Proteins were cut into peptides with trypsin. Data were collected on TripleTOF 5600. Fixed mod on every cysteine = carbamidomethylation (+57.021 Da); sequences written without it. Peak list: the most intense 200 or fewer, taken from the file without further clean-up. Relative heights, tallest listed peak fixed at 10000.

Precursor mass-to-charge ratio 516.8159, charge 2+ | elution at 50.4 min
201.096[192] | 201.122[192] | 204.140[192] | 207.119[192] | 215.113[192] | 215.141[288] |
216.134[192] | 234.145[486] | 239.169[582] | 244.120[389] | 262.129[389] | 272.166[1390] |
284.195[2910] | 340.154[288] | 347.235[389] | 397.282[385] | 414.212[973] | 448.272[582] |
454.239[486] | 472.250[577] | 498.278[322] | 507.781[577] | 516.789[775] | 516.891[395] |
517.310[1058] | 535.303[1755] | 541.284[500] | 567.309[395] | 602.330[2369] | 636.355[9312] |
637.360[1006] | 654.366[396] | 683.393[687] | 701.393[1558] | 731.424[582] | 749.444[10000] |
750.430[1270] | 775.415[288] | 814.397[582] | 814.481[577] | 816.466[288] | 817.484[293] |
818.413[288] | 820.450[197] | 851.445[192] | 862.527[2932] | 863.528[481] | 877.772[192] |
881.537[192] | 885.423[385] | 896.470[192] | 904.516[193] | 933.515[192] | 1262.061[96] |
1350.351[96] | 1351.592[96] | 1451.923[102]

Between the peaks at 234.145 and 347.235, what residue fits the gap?
Gap of 113.090 observed, consistent with residue mass 113.084 for leucine or isoleucine (L/I).

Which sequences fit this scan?
1. GLIITSTLSK	0.99

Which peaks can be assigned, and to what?
ion	m/z
y7	749.444
y6	636.355
y8	862.527
b3	284.195
y5	535.303
y6 M+1	637.360
y4	448.272
y7-H2O	731.424
y2	234.145
y8 M+1	863.528
y3	347.235
b4	397.282
LS internal	201.122
y2-H2O	216.134

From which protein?
Enoyl-CoA delta isomerase 1, mitochondrial (eci1, A0A8K9Y5P0), residues 94 to 103.

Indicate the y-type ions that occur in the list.
y2, y3, y4, y5, y6, y7 and y8.

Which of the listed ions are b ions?
b3 and b4.

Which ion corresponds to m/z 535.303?
The ion at m/z 535.303 is y5, corresponding to the last 5 residues (STLSK), charge 1+.